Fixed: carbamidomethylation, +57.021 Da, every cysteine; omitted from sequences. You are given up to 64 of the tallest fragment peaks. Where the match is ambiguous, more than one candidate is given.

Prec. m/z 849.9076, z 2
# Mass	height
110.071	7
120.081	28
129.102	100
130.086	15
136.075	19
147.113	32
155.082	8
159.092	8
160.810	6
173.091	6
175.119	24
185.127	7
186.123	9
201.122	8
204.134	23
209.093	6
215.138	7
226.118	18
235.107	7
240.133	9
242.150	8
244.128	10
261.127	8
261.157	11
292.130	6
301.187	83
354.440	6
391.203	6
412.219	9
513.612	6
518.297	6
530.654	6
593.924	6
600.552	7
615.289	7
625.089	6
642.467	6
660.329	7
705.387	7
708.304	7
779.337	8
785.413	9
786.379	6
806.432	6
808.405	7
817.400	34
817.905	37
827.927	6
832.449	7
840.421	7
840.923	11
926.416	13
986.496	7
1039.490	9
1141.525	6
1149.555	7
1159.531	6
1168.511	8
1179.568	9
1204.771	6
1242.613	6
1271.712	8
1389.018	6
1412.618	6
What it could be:
* KDFEGMAFLETEPGK (high)
Chemical formula: C76H115N17O25S; Calculated monoisotopic mass: 1697.7971 Da; Bonds covered: 10 of 14; Observed mass: 1697.801 Da; Order not shown by the fragments: K1-D2, G5-M6, E10-E12
Assigned peaks:
  120.081 immonium F
  129.102 y1-H2O
  130.086 y1-NH3
  147.113 y1
  186.123 y2-H2O
  204.134 y2
  226.118 b2-H2O
  244.128 b2
  301.187 y3
  391.203 b3
  412.219 y4-H2O
  660.329 y6
  708.304 b6
  779.337 b7
  926.416 b8
  1039.490 b9
  1179.568 y11

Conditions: Sample details: run type: standard. Fragmentation | HCD. The peptides are synthetic standards.